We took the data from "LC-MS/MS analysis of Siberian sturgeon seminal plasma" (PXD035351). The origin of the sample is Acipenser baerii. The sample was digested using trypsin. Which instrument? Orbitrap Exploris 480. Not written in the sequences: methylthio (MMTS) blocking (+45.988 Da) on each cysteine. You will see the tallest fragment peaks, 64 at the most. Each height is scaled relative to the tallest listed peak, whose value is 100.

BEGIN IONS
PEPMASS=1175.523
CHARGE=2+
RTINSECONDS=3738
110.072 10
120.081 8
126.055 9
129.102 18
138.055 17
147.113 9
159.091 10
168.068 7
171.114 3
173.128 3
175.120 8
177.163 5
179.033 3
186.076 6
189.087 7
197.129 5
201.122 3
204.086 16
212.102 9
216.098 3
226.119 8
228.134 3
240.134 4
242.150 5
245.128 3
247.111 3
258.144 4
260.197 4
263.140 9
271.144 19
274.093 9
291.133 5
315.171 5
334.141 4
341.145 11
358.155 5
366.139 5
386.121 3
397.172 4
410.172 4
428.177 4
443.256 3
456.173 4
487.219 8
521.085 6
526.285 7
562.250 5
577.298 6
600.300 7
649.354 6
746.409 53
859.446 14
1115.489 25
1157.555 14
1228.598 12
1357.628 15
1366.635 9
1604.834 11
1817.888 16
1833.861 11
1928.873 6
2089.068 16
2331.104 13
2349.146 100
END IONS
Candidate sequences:
- STYDPNESVELGCYPPYELK [90%]
Matched intensity: 27%; Backbone bonds with an ion: 7 of 19; Measured neutral mass: 2349.031 Da
Peak identities: 129.102 is y(1)-H2O | 147.113 is y(1) | 189.087 is b(2) | 260.197 is y(2) | 334.141 is b(3)-H2O | 341.145 is internal PNE | 428.177 is internal PNES | 456.173 is internal DPNE | 487.219 is internal PPYE | 600.300 is internal PPYEL | 649.354 is y(5) | 746.409 is y(6) | 1115.489 is y(9) | 1357.628 is y(11)